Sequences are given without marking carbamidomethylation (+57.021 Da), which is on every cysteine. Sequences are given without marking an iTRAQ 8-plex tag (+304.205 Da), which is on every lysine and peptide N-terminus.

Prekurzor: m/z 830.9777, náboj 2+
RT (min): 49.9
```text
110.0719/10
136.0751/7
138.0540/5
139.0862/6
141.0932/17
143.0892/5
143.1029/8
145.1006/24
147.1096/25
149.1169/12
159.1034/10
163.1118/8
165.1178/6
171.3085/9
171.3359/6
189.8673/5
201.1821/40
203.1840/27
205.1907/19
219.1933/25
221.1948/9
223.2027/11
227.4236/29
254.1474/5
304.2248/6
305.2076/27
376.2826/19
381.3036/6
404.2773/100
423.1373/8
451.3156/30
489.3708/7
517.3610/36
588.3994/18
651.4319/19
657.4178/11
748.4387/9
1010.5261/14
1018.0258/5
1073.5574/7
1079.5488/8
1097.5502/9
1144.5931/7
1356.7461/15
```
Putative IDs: {"VIACFDSLK": 0.99}
PTMs: only the fixed ones
Calculated monoisotopic mass: 1659.9479 Da
Mass error: -4.3 ppm
Bonds covered: 7 of 8
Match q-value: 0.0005
Observed mass: 1659.941 Da
Residues the ladder does not order: F5-D6
Peaks accounted for: 376.2826 a1, 404.2773 b1, 451.3156 y1, 489.3708 a2, 517.3610 b2, 588.3994 b3, 651.4319 y3, 748.4387 b4, 1010.5261 b6, 1073.5574 y6, 1079.5488 b7-H2O, 1097.5502 b7, 1144.5931 y7

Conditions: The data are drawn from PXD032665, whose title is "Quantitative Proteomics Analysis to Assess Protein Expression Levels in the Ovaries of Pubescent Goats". The sample material stems from Capra hircus. Experimental condition: strain: Anhui white goat; material: ovary; itraq mix: prepubertal and pubertal ovaries. Digested with trypsin. The experiment used Q Exactive HF as its mass spectrometer.